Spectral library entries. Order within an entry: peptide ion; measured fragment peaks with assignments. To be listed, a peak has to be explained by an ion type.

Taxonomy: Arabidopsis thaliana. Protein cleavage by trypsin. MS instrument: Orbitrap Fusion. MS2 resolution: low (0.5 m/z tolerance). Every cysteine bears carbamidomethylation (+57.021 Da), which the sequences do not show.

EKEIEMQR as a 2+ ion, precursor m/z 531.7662
```text
#1 mz[157.14]=10.14 [y1-H2O]
#2 mz[175.11]=5.46 [y1]
#3 mz[240.06]=28.08 [b2-H2O]
#4 mz[258.03]=3.08 [b2]
#5 mz[286.10]=5.37 [y2-NH3]
#6 mz[303.22]=5.60 [y2]
#7 mz[369.17]=15.03 [b3-H2O]
#8 mz[387.12]=7.95 [b3]
#9 mz[417.14]=2.91 [y3-NH3]
#10 mz[434.23]=20.51 [y3]
#11 mz[435.19]=5.25 [y3 iso1]
#12 mz[482.23]=5.66 [b4-H2O]
#13 mz[522.79]=8.27 [prec-H2O²⁺]
#14 mz[545.21]=4.90 [y4-H2O]
#15 mz[563.23]=39.18 [y4]
#16 mz[564.22]=11.67 [y4 iso1]
#17 mz[676.30]=52.34 [y5]
#18 mz[677.30]=19.63 [y5 iso1]
#19 mz[787.37]=13.31 [y6-H2O]
#20 mz[805.37]=100.00 [y6]
#21 mz[806.38]=38.48 [y6 iso1]
```
Confidence in the match: secure, 99%

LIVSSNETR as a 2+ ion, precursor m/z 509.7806
```text
#1 mz[158.09]=2.11 [y1-NH3]
#2 mz[175.09]=5.81 [y1]
#3 mz[199.11]=40.38 [a2]
#4 mz[227.13]=16.22 [b2]
#5 mz[276.25]=7.87 [y2]
#6 mz[606.27]=10.47 [y5]
#7 mz[607.20]=3.64 [y5 iso1]
#8 mz[675.39]=3.18 [y6-H2O]
#9 mz[693.34]=43.77 [y6]
#10 mz[694.42]=14.90 [y6 iso1]
#11 mz[774.38]=6.93 [y7-H2O]
#12 mz[792.37]=100.00 [y7]
#13 mz[793.35]=37.45 [y7 iso1]
#14 mz[844.52]=2.03 [b8]
#15 mz[905.50]=5.95 [y8]
#16 mz[906.51]=2.80 [y8 iso1]
```
Confidence in the match: secure, 99%

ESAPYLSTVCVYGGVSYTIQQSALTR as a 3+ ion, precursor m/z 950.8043
```text
#1 mz[136.08]=17.46 [imm. Y]
#2 mz[175.09]=11.30 [y1]
#3 mz[260.15]=7.31 [a3]
#4 mz[270.12]=8.51 [b3-H2O]
#5 mz[276.17]=13.62 [y2]
#6 mz[389.27]=18.49 [y3]
#7 mz[460.29]=16.55 [y4]
#8 mz[529.22]=7.01 [y5-H2O]
#9 mz[530.21]=14.60 [b5-H2O]
#10 mz[547.35]=42.53 [y5]
#11 mz[633.36]=6.71 [a6]
#12 mz[643.36]=22.05 [b6-H2O]
#13 mz[644.36]=8.97 [b6-H2O iso1]
#14 mz[661.33]=13.72 [b6]
#15 mz[662.33]=7.70 [b6 iso1]
#16 mz[675.42]=46.61 [y6]
#17 mz[676.40]=16.48 [y6 iso1]
#18 mz[730.43]=8.97 [b7-H2O]
#19 mz[785.50]=10.06 [y7-H2O]
#20 mz[786.43]=18.23 [y7-NH3]
#21 mz[803.45]=100.00 [y7]
#22 mz[804.42]=35.64 [y7 iso1]
#23 mz[813.51]=8.09 [y15-H2O²⁺]
#24 mz[916.56]=63.04 [y8]
#25 mz[920.47]=13.24 [a9]
#26 mz[930.45]=12.77 [b9-H2O]
#27 mz[1000.64]=8.25 [y9-NH3]
#28 mz[1017.59]=86.18 [y9]
#29 mz[1018.57]=40.23 [y9 iso1]
#30 mz[1108.44]=8.65 [b10]
#31 mz[1180.66]=47.44 [y10]
#32 mz[1181.65]=26.88 [y10 iso1]
#33 mz[1207.55]=9.40 [b11]
#34 mz[1249.60]=9.25 [y11-H2O]
#35 mz[1250.64]=11.52 [y11-NH3]
#36 mz[1267.67]=99.37 [y11]
#37 mz[1268.66]=48.49 [y11 iso1]
#38 mz[1366.74]=8.32 [y12]
#39 mz[1423.75]=10.82 [y13]
#40 mz[1424.76]=8.56 [y13 iso1]
#41 mz[1480.78]=26.56 [y14]
#42 mz[1481.81]=14.45 [y14 iso1]
#43 mz[1643.84]=11.19 [y15]
```
Confidence in the match: secure, 99%